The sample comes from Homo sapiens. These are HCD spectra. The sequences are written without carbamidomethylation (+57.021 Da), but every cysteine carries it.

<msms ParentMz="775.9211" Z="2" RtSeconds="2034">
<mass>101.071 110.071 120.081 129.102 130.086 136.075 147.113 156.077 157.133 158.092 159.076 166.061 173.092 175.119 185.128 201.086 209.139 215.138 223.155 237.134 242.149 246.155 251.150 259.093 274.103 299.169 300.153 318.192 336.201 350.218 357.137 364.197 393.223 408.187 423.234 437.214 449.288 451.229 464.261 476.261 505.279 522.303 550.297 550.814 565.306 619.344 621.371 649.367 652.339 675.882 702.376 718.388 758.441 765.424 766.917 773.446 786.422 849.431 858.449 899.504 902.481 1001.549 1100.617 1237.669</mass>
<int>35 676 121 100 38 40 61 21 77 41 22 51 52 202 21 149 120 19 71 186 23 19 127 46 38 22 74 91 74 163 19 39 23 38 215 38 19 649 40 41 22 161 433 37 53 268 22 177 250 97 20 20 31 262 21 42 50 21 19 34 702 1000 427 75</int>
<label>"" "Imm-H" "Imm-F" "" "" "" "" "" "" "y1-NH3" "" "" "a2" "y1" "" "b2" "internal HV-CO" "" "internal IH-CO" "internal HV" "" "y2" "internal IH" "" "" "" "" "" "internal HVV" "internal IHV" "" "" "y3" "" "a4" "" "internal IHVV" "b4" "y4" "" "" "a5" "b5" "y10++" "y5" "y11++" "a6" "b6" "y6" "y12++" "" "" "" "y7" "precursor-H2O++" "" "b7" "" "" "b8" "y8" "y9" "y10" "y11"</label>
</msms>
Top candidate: AEIHVVHLSTAFAR
Est. probability: 99%
Other contenders: none
PTMs: none | Formula: C70H111N21O19 | Bonds covered: 12 of 13 | Protein match: Carbonic anhydrase 9 (CA9, Q16790) | Protein's organism: Homo sapiens | Precursor neutral mass: 1549.828 Da | Order not shown by the fragments: A1-E2